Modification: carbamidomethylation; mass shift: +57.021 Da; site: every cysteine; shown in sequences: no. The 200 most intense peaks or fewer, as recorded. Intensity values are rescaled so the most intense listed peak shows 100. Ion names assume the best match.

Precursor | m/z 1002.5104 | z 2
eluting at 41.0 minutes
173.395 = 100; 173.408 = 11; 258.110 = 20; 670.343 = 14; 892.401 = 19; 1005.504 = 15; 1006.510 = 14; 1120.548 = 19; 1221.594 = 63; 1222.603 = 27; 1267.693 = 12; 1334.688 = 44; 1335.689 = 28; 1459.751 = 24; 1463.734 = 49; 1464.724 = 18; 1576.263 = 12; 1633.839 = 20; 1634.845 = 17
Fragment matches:
- 1120.548: y10
- 1221.594: y11
- 1334.688: y12
- 1463.734: y13
- 1633.839: y15
- 258.110: b3
- 670.343: b7
- 1222.603: y11 isotope
- 1335.689: y12 isotope
- 1634.845: y15 isotope
Plausible peptides:
  AGELGLELTDDATTSLLQ(deam)R: medium, 75%
  something unlisted: very low, 25%
Observed mass: 2003.006 Da

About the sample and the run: Sample source (organism): Ferrimicrobium acidiphilum DSM 19497. Conditions of this sample: run type: fraction series; strain: DSM 19497; material: cells; fraction: basic reverse phase fraction 08. The digesting enzyme was trypsin. Acquisition details: instrument Orbitrap Fusion, fragmentation HCD.